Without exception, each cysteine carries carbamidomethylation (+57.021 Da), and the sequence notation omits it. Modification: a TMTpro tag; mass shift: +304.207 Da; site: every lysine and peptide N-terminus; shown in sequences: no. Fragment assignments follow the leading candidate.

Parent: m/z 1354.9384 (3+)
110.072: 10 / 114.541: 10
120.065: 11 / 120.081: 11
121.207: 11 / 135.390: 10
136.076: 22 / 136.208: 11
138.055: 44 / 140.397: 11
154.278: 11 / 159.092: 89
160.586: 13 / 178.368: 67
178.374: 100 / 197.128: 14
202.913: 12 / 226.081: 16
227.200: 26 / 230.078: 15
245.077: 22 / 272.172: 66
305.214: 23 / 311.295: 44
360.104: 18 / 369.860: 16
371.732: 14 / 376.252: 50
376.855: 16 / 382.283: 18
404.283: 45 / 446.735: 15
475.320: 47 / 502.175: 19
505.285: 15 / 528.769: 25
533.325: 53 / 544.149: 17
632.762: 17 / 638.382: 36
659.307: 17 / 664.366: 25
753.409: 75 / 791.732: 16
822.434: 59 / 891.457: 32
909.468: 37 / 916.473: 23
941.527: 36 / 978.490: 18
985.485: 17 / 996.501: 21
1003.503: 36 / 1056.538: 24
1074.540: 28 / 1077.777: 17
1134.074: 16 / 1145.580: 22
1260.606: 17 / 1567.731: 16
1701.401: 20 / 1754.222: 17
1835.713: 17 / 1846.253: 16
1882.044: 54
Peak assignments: b1 = 376.25 | b2 = 475.32 | b3 = 638.38 | b4 = 753.41 | b5 = 916.47 | b6 = 1003.50 | b7 = 1074.54 | b8 = 1145.58 | b9 = 1260.61 | b6-H2O = 985.49 | b7-H2O = 1056.54 | internal DED = 360.10 | F immonium = 120.08 | Y immonium = 136.08 | W immonium = 159.09 | whole tag = 305.21
Putative IDs:
- AVYDYSAADEDEVSFQDGDTIVNVQQIDDGWMY (very likely, 90%)
Elemental formula: C172[13C]7H257N39[15N]2O65S
Error: -0.7 ppm
Intensity explained: 30%
Backbone bonds with an ion: 9 of 32
Protein: LIM and SH3 domain protein 1 (Lasp1, Q61792)
Residues: 211-243
Organism: Mus musculus
Measured neutral mass: 4061.793 Da

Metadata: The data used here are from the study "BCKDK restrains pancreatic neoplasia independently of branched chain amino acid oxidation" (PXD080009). The sample originates from Mus musculus. Sample conditions: material: pancreas tissue; extract: phosphopeptide enrichment (Fe-NTA). Digest: trypsin. Acquisition details: instrument Orbitrap Fusion Lumos, fragmentation HCD.